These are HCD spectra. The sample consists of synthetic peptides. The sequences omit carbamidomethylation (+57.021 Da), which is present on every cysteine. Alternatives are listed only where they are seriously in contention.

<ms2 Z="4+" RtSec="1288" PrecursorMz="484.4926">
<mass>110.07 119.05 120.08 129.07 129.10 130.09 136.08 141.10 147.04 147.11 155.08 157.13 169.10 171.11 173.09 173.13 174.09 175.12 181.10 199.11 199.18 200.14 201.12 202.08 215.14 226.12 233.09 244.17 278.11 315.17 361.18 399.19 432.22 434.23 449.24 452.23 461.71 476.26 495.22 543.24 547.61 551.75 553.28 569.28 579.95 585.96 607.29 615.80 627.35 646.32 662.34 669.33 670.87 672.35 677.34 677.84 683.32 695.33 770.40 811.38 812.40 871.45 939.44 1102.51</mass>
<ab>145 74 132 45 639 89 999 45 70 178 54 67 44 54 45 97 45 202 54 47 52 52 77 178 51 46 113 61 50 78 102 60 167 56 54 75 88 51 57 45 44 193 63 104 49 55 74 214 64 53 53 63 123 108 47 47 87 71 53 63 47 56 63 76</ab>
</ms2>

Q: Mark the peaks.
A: y1 +R at 175.12, y3 +GE at 361.18, y3++ at 181.10, y4 +A at 432.22, y5 +H at 569.28, y6 +N at 683.32, y7 +Q at 811.38, y8 +Q at 939.44, y9 +Y at 1102.51, y9++ at 551.75, y10++ +K at 615.80, y11++ +I at 672.35, y14+++ +SNL at 553.28, b2 +YN at 278.11, y8-NH3++ at 461.71, y9-NH3++ at 543.24, y10-NH3++ at 607.29, AG internal at 129.07, NS-CO internal at 174.09, NS internal at 202.08, SNL internal at 315.17, imm H at 110.07, imm Y at 136.08

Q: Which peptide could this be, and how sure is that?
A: YNSNLIKYQQNHAGER (99%)

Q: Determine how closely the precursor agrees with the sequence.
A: Calculated m/z: 484.4921; error: +0.9 ppm.

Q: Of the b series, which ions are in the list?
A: b2.

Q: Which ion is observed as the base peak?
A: m/z 136.08, ion imm Y, the immonium ion of tyrosine.